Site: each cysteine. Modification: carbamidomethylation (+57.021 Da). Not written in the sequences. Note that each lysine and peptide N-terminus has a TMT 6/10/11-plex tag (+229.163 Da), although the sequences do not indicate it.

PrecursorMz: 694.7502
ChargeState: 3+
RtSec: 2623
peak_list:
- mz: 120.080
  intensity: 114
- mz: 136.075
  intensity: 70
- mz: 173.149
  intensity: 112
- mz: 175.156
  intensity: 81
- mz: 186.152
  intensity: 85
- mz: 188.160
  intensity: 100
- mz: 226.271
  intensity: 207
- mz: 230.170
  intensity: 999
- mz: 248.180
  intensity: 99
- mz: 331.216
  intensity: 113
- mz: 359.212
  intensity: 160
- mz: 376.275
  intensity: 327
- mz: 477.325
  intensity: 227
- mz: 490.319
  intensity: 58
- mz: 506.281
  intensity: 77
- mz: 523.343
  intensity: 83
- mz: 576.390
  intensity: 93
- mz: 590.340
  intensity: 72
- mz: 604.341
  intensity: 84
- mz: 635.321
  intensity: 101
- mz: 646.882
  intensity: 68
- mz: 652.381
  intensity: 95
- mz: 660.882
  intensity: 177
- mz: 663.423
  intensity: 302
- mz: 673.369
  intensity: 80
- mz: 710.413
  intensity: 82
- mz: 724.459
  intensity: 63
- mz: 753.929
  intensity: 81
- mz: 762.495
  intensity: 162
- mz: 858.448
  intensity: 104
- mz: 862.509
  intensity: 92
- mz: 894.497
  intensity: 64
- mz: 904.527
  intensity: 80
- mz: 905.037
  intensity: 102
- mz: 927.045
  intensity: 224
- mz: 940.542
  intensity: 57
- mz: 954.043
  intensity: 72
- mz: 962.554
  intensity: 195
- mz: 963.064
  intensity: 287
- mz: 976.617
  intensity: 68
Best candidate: unassigned

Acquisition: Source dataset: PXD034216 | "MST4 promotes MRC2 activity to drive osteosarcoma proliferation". Source species: Homo sapiens. Sample details: strain: SaOS-2; material: osteosarcoma cells; tmt mix: MST4 overexpression and empty vector control, three replicates each. Enzyme: trypsin. Measured on Orbitrap Fusion (HCD).